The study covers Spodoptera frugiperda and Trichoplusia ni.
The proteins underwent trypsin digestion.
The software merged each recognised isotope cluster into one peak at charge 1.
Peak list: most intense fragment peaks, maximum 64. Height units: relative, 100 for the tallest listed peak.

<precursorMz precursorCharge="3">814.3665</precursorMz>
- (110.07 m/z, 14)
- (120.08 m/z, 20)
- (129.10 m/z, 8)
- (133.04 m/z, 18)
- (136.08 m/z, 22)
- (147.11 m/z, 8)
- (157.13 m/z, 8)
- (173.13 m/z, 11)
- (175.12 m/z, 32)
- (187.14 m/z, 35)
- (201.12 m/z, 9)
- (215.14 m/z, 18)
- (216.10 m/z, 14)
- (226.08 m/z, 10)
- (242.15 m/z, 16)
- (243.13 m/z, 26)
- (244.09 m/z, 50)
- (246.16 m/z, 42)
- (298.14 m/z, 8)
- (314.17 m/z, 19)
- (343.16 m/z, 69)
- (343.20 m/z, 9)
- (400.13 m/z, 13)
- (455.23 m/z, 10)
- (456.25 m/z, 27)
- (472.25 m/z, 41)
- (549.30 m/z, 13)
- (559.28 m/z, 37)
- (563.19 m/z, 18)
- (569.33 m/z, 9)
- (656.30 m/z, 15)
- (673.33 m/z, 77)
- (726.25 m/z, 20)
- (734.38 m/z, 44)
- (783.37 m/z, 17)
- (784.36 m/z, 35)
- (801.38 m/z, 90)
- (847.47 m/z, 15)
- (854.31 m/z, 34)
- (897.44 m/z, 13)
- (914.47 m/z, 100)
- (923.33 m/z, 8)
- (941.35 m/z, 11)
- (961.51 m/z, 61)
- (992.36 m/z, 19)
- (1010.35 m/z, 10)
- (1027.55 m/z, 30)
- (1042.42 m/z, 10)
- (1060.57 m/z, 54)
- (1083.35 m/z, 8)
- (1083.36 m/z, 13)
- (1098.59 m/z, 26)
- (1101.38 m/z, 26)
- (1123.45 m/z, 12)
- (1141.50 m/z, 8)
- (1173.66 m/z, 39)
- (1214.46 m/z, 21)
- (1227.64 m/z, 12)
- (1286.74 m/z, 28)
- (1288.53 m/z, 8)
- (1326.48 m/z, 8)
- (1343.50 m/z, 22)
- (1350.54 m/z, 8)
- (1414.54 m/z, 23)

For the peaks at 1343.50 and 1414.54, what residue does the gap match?
A difference of 71.04 is observed; it matches alanine (A), residue mass 71.04.

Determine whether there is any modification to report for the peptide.
Yes, this peptide has oxidation on M2 and carbamidomethylation on C8.

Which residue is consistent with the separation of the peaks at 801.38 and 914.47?
A difference of 113.09 is observed; it matches leucine or isoleucine (L/I), residue mass 113.08.

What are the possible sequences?
DM(+15.99)HYYQSC(+57.02)LEAILQNSPEAR
Confidence in the match: 99%

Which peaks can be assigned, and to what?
{"175.12": "y1", "246.16": "y2", "472.25": "y4", "559.28": "y5", "673.33": "y6", "801.38": "y7", "914.47": "y8", "1027.55": "y9", "1098.59": "y10", "1227.64": "y11", "400.13": "b3", "563.19": "b4", "726.25": "b5", "854.31": "b6", "941.35": "b7", "1101.38": "b8", "1214.46": "b9", "1343.50": "b10", "1414.54": "b11", "455.23": "y4-NH3", "656.30": "y6-NH3", "783.37": "y7-H2O", "784.36": "y7-NH3", "897.44": "y8-NH3", "923.33": "b7-H2O", "1083.36": "b8-H2O", "1326.48": "b10-NH3", "1350.54": "b11-CH4SO", "215.14": "LE-CO internal", "216.10": "QS internal", "242.15": "LQ internal", "243.13": "LE internal", "298.14": "PEA internal", "110.07": "immonium H", "133.04": "immonium C(cam)", "136.08": "immonium Y"}

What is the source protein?
Ras-related GTP-binding protein A (LOC118262498, A0A2H1V3R7, Spodoptera frugiperda), residues 97 to 116; number of other genes with the same peptide: 1.

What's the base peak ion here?
For m/z 914.47, the assignment is y8: the last 8 residues (LQNSPEAR), charge 1+.

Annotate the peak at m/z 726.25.
That peak, m/z 726.25, is b5: the first 5 residues (DMHYY), charge 1+.